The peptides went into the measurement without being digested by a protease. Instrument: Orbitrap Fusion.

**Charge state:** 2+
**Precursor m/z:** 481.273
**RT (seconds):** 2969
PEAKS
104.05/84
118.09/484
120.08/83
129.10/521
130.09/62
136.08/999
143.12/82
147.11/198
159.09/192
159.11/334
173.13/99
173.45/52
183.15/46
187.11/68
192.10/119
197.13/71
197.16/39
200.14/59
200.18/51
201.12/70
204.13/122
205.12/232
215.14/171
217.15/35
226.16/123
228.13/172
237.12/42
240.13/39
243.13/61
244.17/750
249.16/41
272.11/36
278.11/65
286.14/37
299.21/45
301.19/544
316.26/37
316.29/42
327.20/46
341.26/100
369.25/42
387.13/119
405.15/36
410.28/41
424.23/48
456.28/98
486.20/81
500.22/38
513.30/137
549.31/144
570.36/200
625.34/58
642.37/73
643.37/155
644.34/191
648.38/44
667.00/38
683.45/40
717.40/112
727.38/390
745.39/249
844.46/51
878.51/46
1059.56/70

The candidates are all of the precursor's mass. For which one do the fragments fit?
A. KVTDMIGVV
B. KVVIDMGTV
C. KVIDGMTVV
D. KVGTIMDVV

The answer is C, KVIDGMTVV. Matched ions (b and y): 4 for A, 2 for B, 8 for C and 4 for D.

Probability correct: 99%
Ion assignments: 104.05 imm(M), 118.09 y1, 200.18 a2, 217.15 y2, 286.14 int IDG, 341.26 b3, 405.15 int DGMT, 456.28 b4, 513.30 b5, 644.34 b6, 717.40 a7, 727.38 b7-H2O, 745.39 b7, 844.46 b8